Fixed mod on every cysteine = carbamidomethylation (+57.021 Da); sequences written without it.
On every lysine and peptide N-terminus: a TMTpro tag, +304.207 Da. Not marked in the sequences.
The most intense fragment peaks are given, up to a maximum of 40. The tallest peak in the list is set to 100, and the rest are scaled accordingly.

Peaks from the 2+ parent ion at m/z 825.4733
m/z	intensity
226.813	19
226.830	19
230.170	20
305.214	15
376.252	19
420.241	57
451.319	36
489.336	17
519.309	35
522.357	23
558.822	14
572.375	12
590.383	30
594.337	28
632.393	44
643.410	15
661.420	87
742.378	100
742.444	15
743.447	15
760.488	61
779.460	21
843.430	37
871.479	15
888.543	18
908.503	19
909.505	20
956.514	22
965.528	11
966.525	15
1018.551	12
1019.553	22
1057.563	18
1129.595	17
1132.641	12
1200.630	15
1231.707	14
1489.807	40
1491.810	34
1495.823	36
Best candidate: DVLFEGYAK
Estimated confidence: almost certain
PTMs: only the fixed ones
Chemical formula: C65[13C]14H122N12[15N]4O21
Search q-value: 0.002
From protein: Uncharacterized protein (Bd0147, Q6MRE0)
Protein positions: 41-49
Interpreted peaks: 305.214 is intact tag; 420.241 is b1; 451.319 is y1; 519.309 is b2; 522.357 is y2; 632.393 is b3; 742.444 is y4; 779.460 is b4; 871.479 is y5; 908.503 is b5; 909.505 is b5 isotope; 965.528 is b6; 1018.551 is y6

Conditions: Digested with trypsin. The data come from Orbitrap Fusion Lumos.